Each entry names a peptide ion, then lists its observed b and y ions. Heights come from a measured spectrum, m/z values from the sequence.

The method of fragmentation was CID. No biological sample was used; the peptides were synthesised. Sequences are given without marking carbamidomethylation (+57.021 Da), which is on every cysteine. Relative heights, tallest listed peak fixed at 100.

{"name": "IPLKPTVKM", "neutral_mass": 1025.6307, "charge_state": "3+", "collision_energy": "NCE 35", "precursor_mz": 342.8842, "mz_values": [150.058,189.114,211.144,275.192,278.153,288.165,324.228,352.212,375.250,377.222,408.754,439.297,452.323,457.281,478.269,549.376,575.322,703.417,749.492,816.501], "intensity_values": [1,1,2,1,1,1,1,1,1,1,11,1,1,100,1,1,1,1,1,1], "ann": ["y1","y3++","b2","b5++","y2","y5++","b3","y6++","b7++","y3","y7++","b8++","b4","y8++","y4","b5","y5","y6","b7","y7"]}

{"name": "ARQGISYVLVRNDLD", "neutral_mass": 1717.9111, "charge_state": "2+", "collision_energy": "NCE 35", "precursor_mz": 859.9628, "mz_values": [356.204,362.156,413.226,438.240,472.264,476.199,526.310,544.317,597.312,613.342,622.367,632.300,679.389,682.364,731.368,736.902,746.394,776.405,793.444,824.444,844.452,875.473,943.521,988.557,1087.626,1106.584,1193.616,1243.727,1306.700,1357.770,1363.722,1472.797,1491.780], "intensity_values": [1,1,1,1,1,1,2,1,1,2,5,4,12,1,3,100,3,2,14,5,6,4,2,4,5,2,5,1,1,1,2,1,1], "ann": ["b3","y3","b4","b8++","y8++","y4","b5","b10++","y10++","b6","b11++","y5","b12++","y12++","y6","b13++","y13++","b7","b14++","y14++","y7","b8","y8","b9","b10","y9","y10","b11","y11","b12","y12","b13","y13"]}

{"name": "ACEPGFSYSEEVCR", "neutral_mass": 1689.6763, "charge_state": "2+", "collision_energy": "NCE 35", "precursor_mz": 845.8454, "mz_values": [335.150,361.118,434.218,515.192,515.219,563.261,588.753,617.264,662.260,665.790,692.303,730.312,749.292,779.335,810.327,912.356,942.399,999.388,1029.431,1128.430,1176.499,1233.521,1257.473,1330.573,1356.541,1459.616,1516.572], "intensity_values": [7,15,6,2,2,9,1,2,20,93,8,25,9,20,6,6,17,4,41,4,6,4,4,100,7,10,3], "ann": ["y2","b3","y3","b5","y8++","y4","y9++","y10++","b6","y11++","y5","y12++","b7","y6","y13++","b8","y7","b9","y8","b10","y9","y10","b11","y11","b12","y12","b13"]}

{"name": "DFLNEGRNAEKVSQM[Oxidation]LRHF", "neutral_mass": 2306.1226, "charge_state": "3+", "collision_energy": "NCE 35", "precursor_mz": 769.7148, "mz_values": [230.127,263.103,303.145,360.187,376.187,424.216,459.246,467.732,490.230,509.241,517.266,572.330,581.313,619.272,637.810,645.835,676.294,681.353,687.344,719.366,738.375,816.425,832.395,844.936,847.424,868.407,909.457,924.949,934.456,946.438,966.479,1003.000,1017.475,1023.021,1033.525,1071.529,1096.555,1146.517,1161.620,1274.612,1290.662,1373.681,1460.713,1588.771,1688.865], "intensity_values": [1,9,8,3,2,2,11,5,4,5,7,22,17,10,5,5,11,9,100,19,33,3,5,8,11,7,3,6,43,8,33,36,6,8,18,4,1,28,3,8,1,3,1,1,1], "ann": ["y3++","b2","y2","y5++","b3","y6++","y3","y7++","b4","b9++","y8++","y4","y9++","b5","b11++","y10++","b6","y11++","b12++","y5","y12++","y13++","b7","y14++","y6","b15++","y15++","b16++","y7","b8","y16++","b17++","b9","y17++","y8","b18++","y18++","b10","y9","b11","y10","b12","b13","b14","y14"]}

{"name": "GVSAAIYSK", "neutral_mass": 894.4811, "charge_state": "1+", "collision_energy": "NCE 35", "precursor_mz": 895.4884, "mz_values": [315.166,386.203,397.208,499.287,510.292,581.329,652.366,662.351,739.398,749.383,838.467], "intensity_values": [4,27,100,39,46,27,27,37,49,24,1], "ann": ["b4","b5","y3","b6","y4","y5","y6","b7","y7","b8","y8"]}

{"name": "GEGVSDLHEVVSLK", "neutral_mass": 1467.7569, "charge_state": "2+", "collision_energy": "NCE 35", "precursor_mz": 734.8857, "mz_values": [244.093,260.197,343.161,347.229,398.185,406.237,430.193,446.297,462.707,462.779,512.241,520.293,545.220,545.366,561.775,563.809,605.291,613.343,641.854,658.304,661.833,674.408,706.375,795.363,811.467,924.406,924.551,1023.474,1039.578,1122.543,1126.610,1209.575,1225.679,1282.700,1322.659], "intensity_values": [7,5,8,19,1,4,1,19,5,5,1,7,25,25,1,38,11,16,100,13,5,25,10,18,65,46,46,24,31,47,96,15,2,6,22], "ann": ["b3","y2","b4","y3","b8++","y7++","b5","y4","b9++","y8++","b10++","y9++","b6","y5","b11++","y10++","b12++","y11++","y12++","b7","b13++","y6","y13++","b8","y7","b9","y8","b10","y9","b11","y10","b12","y11","y12","b13"]}

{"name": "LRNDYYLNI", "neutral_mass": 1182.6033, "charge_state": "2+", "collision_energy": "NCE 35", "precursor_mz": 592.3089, "mz_values": [246.145,270.192,331.666,359.229,384.235,413.198,469.740,499.262,522.292,526.762,535.767,662.326,685.356,800.383,825.389,914.425,938.473,1052.516,1070.526], "intensity_values": [35,1,1,16,1,2,18,3,15,96,4,20,2,1,38,3,100,16,1], "ann": ["y2","b2","b5++","y3","b3","b6++","b7++","b4","y4","b8++","y8++","b5","y5","y6","b6","y7","b7","b8","y8"]}

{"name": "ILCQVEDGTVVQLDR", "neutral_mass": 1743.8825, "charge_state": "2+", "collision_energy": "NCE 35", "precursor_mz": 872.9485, "mz_values": [290.146,387.206,403.230,444.251,515.265,531.289,566.286,614.333,630.357,729.425,743.376,759.865,816.406,830.473,858.403,887.495,915.424,1002.521,1016.472,1115.540,1131.564,1214.609,1230.632,1342.667,1358.691,1455.751,1518.722,1570.778,1631.806], "intensity_values": [8,7,20,1,9,81,2,28,100,33,15,66,3,17,30,48,6,46,13,30,89,34,29,13,15,9,5,4,1], "ann": ["y2","b3","y3","y8++","b4","y4","y10++","b5","y5","y6","b6","y13++","y14++","y7","b7","y8","b8","y9","b9","b10","y10","b11","y11","b12","y12","b13","y13","b14","y14"]}

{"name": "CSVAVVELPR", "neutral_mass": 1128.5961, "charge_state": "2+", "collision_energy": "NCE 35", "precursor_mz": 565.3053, "mz_values": [175.119,248.070,272.172,307.187,347.138,385.256,392.240,418.175,441.774,485.290,514.298,517.244,613.367,616.312,712.435,745.355,783.472,858.439,882.541,955.492,969.573], "intensity_values": [2,8,22,1,27,23,1,24,2,1,39,31,100,11,47,11,68,12,23,1,1], "ann": ["y1","b2","y2","y5++","b3","y3","y7++","b4","y8++","y9++","y4","b5","y5","b6","y6","b7","y7","b8","y8","b9","y9"]}

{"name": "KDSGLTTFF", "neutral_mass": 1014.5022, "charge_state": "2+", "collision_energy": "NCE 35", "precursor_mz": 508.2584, "mz_values": [166.086,244.129,251.137,301.661,313.155,331.161,352.185,388.183,414.202,425.719,501.267,515.250,602.314,628.334,685.356,703.362,772.388,850.430,887.415], "intensity_values": [28,2,1,1,39,1,1,1,10,10,42,13,20,1,10,35,2,100,1], "ann": ["y1","b2","b5++","b6++","y2","b3","b7++","b4","y3","b8++","b5","y4","b6","y5","y6","b7","y7","b8","y8"]}

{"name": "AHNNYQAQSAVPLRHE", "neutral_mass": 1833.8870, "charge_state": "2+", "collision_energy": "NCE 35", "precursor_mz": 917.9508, "mz_values": [285.119,323.146,437.189,441.220,454.751,543.242,554.299,554.305,592.776,600.253,618.328,641.302,651.357,699.860,728.311,750.426,756.881,775.895,799.348,813.903,821.463,844.424,882.432,908.495,927.407,1014.439,1036.553,1085.476,1107.591,1184.544,1235.649,1281.597,1394.681,1398.712,1512.755,1550.782,1626.798,1687.841,1763.857], "intensity_values": [1,1,2,3,1,1,1,1,1,4,1,1,100,1,6,10,1,3,6,21,7,12,7,11,4,3,7,10,14,73,9,1,2,4,5,4,4,1,1], "ann": ["y2","b3","b4","y3","y8++","b10++","y10++","y4","b11++","b5","y11++","b12++","y5","y12++","b6","y6","y13++","b14++","b7","y14++","y7","b15++","y15++","y8","b8","b9","y9","b10","y10","b11","y11","b12","b13","y12","y13","b14","y14","b15","y15"]}

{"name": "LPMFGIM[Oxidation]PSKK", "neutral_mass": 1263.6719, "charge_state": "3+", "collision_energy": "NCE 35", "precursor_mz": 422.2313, "mz_values": [138.108,147.113,181.624,211.144,230.150,275.208,303.668,342.185,360.210,362.240,388.720,459.293,462.255,489.253,527.775,546.274,559.790,576.301,606.328,659.359,719.412,776.433,806.394,923.502,990.479], "intensity_values": [1,1,1,5,8,2,5,9,1,2,4,64,6,2,41,5,1,100,3,17,1,1,3,1,1], "ann": ["y2++","y1","y3++","b2","y4++","y2","y5++","b3","y6++","y3","y7++","y4","y8++","b4","y9++","b5","b10++","y10++","y5","b6","y6","y7","b7","y8","b9"]}